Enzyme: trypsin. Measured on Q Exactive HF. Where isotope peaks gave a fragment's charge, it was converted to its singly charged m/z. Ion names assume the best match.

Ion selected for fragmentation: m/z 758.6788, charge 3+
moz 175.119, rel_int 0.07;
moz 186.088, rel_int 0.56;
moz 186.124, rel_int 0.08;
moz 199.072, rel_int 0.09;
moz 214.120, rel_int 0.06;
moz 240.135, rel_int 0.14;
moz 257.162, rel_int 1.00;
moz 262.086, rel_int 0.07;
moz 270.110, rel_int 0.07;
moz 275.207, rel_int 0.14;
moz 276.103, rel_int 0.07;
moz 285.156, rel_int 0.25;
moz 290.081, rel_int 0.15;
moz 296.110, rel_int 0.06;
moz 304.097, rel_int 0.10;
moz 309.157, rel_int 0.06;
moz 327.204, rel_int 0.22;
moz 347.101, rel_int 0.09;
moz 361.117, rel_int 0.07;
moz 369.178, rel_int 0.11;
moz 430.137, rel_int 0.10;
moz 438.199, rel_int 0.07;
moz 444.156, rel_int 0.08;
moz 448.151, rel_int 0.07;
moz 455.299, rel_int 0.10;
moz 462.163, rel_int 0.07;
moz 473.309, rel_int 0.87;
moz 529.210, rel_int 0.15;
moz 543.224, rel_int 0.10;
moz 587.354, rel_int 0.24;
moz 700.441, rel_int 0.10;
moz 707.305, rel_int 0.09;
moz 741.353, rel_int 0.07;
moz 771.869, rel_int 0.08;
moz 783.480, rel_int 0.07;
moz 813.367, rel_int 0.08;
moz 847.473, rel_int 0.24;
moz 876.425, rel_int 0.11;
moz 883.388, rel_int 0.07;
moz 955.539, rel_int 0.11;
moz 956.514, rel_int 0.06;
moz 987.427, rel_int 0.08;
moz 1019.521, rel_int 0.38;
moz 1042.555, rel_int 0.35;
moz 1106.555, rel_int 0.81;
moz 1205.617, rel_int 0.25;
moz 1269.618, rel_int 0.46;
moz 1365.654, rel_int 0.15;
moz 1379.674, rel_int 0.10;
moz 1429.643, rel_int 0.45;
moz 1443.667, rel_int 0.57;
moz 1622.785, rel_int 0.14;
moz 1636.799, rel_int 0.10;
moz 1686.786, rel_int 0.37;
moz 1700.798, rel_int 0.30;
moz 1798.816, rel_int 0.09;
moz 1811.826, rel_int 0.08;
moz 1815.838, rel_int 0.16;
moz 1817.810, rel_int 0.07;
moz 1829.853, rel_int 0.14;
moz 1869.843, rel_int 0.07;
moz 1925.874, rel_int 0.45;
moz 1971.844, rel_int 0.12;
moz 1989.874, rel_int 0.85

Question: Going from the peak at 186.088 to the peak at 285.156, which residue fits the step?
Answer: Observed difference: 99.068. Matching residue: valine (V). Residue mass: 99.068.

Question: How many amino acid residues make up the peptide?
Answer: Peptide length = 21 residues.

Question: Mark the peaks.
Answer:
* 275.207 = y2+
* 473.309 = y4+
* 587.354 = y5+
* 700.441 = y6+
* 847.473 = y7+
* 1019.521 = y9+
* 1106.555 = y10+
* 1269.618 = y11+
* 1443.667 = y12+
* 771.869 = y13++
* 1700.798 = y15+
* 1829.853 = y16+
* 1989.874 = y17+
* 186.088 = b3+
* 285.156 = b4+
* 455.299 = y4-H2O+
* 1042.555 = y10-CH4SO+
* 1205.617 = y11-CH4SO+
* 1379.674 = y12-CH4SO+
* 1636.799 = y15-CH4SO+
* 1811.826 = y16-H2O+
* 1925.874 = y17-CH4SO+
* 257.162 = a4+
* 214.120 = GGV internal
* 262.086 = C[+57.0215]E-CO internal
* 290.081 = C[+57.0215]E internal
* 327.204 = PTK internal
* 347.101 = C[+57.0215]EG internal
* 448.151 = C[+57.0215]EGT internal

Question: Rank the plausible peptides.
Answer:
- AGGVC[+57.0215]EGTVC[+71.0371]YSGDM[+15.9949]LNPTKK, probability 90%

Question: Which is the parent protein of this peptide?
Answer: Pyruvate carboxylase (SMACR_05967, A0A8S8ZUM7), residues 669 to 689.